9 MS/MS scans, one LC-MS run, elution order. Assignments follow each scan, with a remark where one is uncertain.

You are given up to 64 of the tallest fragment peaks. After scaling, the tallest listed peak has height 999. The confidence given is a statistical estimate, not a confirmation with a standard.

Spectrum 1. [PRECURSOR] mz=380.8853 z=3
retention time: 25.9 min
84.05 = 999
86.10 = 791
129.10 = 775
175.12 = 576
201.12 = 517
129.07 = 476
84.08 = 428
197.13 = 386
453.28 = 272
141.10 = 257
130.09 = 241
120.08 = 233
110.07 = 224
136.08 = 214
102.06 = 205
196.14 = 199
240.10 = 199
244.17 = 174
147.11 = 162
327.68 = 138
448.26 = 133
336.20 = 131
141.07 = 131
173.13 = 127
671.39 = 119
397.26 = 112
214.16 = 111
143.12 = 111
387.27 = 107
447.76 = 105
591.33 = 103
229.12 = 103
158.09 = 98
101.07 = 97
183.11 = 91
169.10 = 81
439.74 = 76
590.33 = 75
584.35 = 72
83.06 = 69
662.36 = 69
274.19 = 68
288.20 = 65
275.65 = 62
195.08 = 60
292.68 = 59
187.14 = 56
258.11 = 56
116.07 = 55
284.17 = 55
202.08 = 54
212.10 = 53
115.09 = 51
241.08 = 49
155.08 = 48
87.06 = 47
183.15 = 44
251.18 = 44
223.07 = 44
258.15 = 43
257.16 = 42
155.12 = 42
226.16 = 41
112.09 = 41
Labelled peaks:
- 147.11: y1
- 244.17: y2
- 201.12: b2
- 584.35: b5
- 292.68: b5²⁺
- 671.39: b6
- 336.20: b6²⁺
- 129.10: y1-H2O
- 130.09: y1-NH3
- 226.16: y2-H2O
- 183.11: b2-H2O
- 284.17: b5-NH3²⁺
- 327.68: b6-NH3²⁺
- 173.13: a2
- 84.05: imm(E-H2O)
- 84.08: imm(K-NH3)
- 86.10: imm(L/I)
- 87.06: imm(N)
- 102.06: imm(E)
- 112.09: imm(R-NH3)
Call: ISNLRSEPPK
Chance of being right: 0.65

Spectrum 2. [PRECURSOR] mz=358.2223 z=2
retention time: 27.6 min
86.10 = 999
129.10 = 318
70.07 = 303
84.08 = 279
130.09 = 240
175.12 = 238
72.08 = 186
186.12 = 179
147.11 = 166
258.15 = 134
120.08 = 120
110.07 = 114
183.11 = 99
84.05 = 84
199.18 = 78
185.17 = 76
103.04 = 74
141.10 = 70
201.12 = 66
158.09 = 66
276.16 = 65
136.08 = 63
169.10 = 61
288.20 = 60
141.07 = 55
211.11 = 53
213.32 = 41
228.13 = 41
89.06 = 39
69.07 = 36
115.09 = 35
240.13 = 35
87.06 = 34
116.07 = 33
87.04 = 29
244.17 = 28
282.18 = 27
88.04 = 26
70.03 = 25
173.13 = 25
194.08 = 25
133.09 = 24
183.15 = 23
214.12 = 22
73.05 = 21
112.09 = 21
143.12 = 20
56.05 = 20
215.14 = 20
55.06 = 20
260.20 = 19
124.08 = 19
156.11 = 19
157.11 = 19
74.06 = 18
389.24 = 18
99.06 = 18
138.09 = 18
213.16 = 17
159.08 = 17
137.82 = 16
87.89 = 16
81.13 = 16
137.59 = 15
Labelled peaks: nothing assigned
Call: unknown

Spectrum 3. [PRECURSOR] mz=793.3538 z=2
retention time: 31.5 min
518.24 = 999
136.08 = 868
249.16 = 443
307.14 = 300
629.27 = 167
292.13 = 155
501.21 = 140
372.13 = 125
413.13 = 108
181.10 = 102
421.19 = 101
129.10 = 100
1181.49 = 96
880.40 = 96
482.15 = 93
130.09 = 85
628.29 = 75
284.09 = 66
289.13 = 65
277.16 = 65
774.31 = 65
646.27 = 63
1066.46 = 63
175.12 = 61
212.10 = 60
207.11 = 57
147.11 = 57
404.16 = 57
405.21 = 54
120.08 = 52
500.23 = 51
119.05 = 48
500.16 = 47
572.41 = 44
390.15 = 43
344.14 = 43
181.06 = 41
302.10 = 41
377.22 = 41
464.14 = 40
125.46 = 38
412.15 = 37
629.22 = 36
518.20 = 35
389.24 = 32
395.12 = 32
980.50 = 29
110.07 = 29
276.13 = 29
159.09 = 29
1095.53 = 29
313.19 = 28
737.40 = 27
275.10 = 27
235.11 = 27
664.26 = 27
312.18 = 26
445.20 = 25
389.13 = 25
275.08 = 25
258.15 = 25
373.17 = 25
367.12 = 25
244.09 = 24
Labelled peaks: nothing assigned
Call: no confident match

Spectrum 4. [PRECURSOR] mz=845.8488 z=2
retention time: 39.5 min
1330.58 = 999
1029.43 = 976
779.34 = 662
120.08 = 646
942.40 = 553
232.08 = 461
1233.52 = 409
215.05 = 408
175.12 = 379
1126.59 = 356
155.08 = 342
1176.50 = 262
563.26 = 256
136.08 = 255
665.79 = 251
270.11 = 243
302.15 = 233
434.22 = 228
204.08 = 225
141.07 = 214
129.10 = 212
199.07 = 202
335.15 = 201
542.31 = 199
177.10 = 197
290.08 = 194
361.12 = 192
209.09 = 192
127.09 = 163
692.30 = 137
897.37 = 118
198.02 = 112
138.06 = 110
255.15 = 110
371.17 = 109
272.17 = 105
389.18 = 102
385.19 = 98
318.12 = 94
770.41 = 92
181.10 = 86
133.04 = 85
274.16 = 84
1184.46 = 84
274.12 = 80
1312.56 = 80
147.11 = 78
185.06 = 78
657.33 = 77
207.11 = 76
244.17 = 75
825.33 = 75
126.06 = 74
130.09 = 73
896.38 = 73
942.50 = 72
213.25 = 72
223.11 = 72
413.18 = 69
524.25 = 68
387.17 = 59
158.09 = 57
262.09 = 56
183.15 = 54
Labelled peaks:
- 175.12: y1
- 335.15: y2
- 434.22: y3
- 563.26: y4
- 692.30: y5
- 779.34: y6
- 942.40: y7
- 1029.43: y8
- 1176.50: y9
- 1233.52: y10
- 1330.58: y11
- 665.79: y11²⁺
- 232.08: b2
- 361.12: b3
- 158.09: y1-NH3
- 318.12: y2-NH3
- 1312.56: y11-H2O
- 204.08: a2
- 127.09: internal PG-CO
- 155.08: internal PG
- 262.09: internal C(cam)E-CO
- 290.08: internal C(cam)E
- 302.15: internal PGF
- 389.18: internal PGFS
- 120.08: imm(F)
- 133.04: imm(C(cam))
- 136.08: imm(Y)
Call: AC(cam)EPGFSYSEEVC(cam)R
Chance of being right: 0.99
Monoisotopic mass: 1689.6763 Da | Explained intensity: 65%

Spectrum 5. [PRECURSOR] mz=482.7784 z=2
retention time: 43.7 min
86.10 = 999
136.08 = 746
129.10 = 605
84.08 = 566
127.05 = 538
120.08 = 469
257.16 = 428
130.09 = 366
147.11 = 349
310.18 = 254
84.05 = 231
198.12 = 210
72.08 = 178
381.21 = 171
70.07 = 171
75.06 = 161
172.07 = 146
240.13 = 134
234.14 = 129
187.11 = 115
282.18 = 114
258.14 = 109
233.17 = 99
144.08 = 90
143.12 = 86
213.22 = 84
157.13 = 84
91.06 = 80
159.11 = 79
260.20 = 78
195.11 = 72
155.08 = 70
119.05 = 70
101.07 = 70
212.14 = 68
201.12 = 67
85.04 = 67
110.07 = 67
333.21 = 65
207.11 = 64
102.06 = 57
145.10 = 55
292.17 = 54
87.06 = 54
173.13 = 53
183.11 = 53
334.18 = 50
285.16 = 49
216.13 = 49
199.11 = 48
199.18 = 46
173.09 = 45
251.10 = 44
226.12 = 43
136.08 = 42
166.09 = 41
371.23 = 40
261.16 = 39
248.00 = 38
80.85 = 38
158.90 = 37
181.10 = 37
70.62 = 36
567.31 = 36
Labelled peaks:
- 147.11: y1
- 234.14: y2
- 381.21: y3
- 258.14: b2
- 129.10: y1-H2O
- 130.09: y1-NH3
- 216.13: y2-H2O
- 240.13: b2-H2O
- 567.31: b5-NH3
- 72.08: imm(V)
- 84.05: imm(E-H2O)
- 84.08: imm(K-NH3)
- 86.10: imm(L/I)
- 87.06: imm(N)
- 102.06: imm(E)
- 120.08: imm(F)
Call: KEVNLFSK
Chance of being right: 0.30

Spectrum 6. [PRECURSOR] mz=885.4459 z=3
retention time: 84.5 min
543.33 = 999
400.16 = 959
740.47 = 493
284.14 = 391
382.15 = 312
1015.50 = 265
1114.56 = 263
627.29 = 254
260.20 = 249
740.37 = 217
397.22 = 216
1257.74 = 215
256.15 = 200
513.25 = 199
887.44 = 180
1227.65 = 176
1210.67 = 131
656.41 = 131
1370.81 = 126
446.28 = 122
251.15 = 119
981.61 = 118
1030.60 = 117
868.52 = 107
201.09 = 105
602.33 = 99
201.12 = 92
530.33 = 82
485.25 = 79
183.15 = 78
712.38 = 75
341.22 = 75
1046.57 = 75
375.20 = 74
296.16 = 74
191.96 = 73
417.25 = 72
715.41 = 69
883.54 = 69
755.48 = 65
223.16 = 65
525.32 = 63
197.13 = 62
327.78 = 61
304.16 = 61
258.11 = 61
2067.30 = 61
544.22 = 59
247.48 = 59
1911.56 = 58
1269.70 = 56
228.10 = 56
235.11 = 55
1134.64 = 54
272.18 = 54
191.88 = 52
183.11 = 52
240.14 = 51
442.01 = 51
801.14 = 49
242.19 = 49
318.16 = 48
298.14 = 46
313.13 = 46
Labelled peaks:
- 304.16: y2
- 417.25: y3
- 530.33: y4
- 740.47: y6
- 868.52: y7
- 981.61: y8
- 1210.67: y10
- 296.16: b3
- 197.13: a2
Call: (pyro)-QIAEGTSISEMWQNDLQPLLIER
Chance of being right: 0.90
Monoisotopic mass: 2653.3058 Da | Explained intensity: 13%
Likely co-fragmented peptide: DFHINLFQVLPWLK, charge 2, m/z 885.49; its peaks: y2 260.20, b3 400.16, y3 446.28, b4 513.25, y4 543.33, b5 627.29, y5 656.41, b6 740.37, y6 755.48, y7 883.54, b7 887.44, b8 1015.50, y8 1030.60, b9 1114.56, b10 1227.65, y10 1257.74, y11 1370.81

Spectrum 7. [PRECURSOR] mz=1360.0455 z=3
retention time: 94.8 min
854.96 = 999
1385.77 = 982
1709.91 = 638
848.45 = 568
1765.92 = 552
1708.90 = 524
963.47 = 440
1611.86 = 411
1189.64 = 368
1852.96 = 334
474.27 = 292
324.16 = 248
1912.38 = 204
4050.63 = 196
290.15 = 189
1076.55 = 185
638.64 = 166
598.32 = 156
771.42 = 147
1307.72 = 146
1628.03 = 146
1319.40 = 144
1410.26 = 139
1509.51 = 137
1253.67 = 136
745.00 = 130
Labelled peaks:
- 290.15: y2
- 474.27: y4
- 848.45: y8
- 963.47: y9
- 1076.55: y10
- 1189.64: y11
- 1385.77: y13
- 1611.86: y15
- 1708.90: y16
- 854.96: y16²⁺
- 1765.92: y17
- 1852.96: y18
- 324.16: internal PPE
- 1709.91: y16 isotope
Call: QDLTQSLIMIQPILYAYSFSGPPEPVLLDSSSILADR
Chance of being right: 0.90
Monoisotopic mass: 4077.1020 Da | Explained intensity: 78%

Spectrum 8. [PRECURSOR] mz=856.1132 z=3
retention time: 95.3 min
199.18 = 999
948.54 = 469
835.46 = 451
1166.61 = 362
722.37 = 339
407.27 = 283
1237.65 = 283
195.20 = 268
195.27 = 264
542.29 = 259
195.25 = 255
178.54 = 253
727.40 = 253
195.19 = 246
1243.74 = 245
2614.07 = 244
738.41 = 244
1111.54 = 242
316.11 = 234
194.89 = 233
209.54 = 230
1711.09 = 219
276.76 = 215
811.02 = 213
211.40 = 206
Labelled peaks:
- 407.27: y3
- 722.37: y6
- 835.46: y7
- 948.54: y8
- 1166.61: y10
- 1237.65: y11
- 727.40: b7
- 1111.54: b10-H2O
- 199.18: a2
- 316.11: internal DAE
Call: IIASDNLWESISASMLLDAELFK
Chance of being right: 0.90
Monoisotopic mass: 2565.3036 Da | Explained intensity: 52%

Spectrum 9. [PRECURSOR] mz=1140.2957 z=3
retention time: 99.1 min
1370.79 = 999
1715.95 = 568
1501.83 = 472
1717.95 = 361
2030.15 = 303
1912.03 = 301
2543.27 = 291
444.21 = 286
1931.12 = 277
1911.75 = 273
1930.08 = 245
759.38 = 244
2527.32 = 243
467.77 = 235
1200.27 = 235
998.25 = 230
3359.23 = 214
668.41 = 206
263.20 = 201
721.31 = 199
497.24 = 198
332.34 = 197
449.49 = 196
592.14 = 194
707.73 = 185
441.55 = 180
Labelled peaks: nothing assigned
Call: unassigned

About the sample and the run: Sample organism: Homo sapiens. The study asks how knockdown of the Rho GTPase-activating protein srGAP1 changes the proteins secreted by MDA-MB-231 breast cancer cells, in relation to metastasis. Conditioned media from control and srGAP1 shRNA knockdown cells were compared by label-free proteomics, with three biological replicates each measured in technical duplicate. Recorded for this sample: strain: MDA-MB-231; material: conditioned medium (secretome); health: breast cancer; time: 48 h conditioning. The enzyme used for digestion was trypsin. The instrument in this experiment was Q Exactive HF.